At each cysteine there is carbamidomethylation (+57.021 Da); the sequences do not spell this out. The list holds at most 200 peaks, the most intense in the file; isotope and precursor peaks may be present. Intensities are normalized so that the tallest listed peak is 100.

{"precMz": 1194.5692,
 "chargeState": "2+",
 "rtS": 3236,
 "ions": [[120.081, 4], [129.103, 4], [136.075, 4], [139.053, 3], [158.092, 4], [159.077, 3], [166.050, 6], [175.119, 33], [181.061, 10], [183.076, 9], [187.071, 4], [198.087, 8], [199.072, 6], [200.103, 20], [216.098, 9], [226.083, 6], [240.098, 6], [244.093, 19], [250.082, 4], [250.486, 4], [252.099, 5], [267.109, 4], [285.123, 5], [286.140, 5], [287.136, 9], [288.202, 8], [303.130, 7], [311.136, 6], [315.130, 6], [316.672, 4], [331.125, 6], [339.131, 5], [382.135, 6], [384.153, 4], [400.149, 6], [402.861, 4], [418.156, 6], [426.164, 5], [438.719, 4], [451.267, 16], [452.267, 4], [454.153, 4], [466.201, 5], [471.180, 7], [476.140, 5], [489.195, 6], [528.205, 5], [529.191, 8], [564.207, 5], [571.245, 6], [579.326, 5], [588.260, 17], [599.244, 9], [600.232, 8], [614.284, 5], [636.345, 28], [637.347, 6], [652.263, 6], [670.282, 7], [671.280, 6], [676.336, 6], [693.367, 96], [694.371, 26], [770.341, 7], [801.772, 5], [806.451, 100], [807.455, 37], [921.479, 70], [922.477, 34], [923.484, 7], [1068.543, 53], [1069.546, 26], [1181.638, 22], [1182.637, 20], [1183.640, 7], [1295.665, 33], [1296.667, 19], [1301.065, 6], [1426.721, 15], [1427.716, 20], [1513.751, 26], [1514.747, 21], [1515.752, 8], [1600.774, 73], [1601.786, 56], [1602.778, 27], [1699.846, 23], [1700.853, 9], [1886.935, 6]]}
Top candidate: AQSSQDAVSSMNLFDLGGQYLR selected as M+1 (prob. 0.90)
PTMs: none
Formula: C101H159N29O36S
Theoretical neutral mass: 2386.1223 Da
Explained intensity: 84%
Organism: Homo sapiens
Observed mass: 2387.124 Da (M+1 peak)
Order taken from the database: A1-Q2, S4-A7
Peak annotations: 175.119 is y1 | 288.202 is y2 | 451.267 is y3 | 579.326 is y4 | 636.345 is y5 | 693.367 is y6 | 806.451 is y7 | 921.479 is y8 | 1068.543 is y9 | 1181.638 is y10 | 1295.665 is y11 | 1426.721 is y12 | 1513.751 is y13 | 1600.774 is y14 | 1699.846 is y15 | 200.103 is b2 | 287.136 is b3 | 158.092 is y1-NH3 | 676.336 is y6-NH3 | 183.076 is b2-NH3 | 599.244 is b6-H2O | 600.232 is b6-NH3 | 670.282 is b7-H2O | 770.341 is b8-NH3 | 159.077 is internal DA-CO | 187.071 is internal DA | 198.087 is internal QS-H2O | 216.098 is internal QS | 244.093 is internal QD | 286.140 is internal DAV | 303.130 is internal QSS | 315.130 is internal QDA | 331.125 is internal SQD | 418.156 is internal SSQD | 120.081 is imm(F) | 136.075 is imm(Y) | 452.267 is y3 M+1 | 637.347 is y5 M+1 | 671.280 is b7-H2O M+1 | 694.371 is y6 M+1 | 807.455 is y7 M+1 | 922.477 is y8 M+1 | 923.484 is y8 M+2 | 1069.546 is y9 M+1 | 1182.637 is y10 M+1 | 1183.640 is y10 M+2 | 1296.667 is y11 M+1 | 1427.716 is y12 M+1 | 1514.747 is y13 M+1 | 1515.752 is y13 M+2 | 1601.786 is y14 M+1 | 1602.778 is y14 M+2 | 1700.853 is y15 M+1

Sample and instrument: Source organism: Homo sapiens. Proteins were cut into peptides with trypsin. The peptide ions were fragmented by HCD.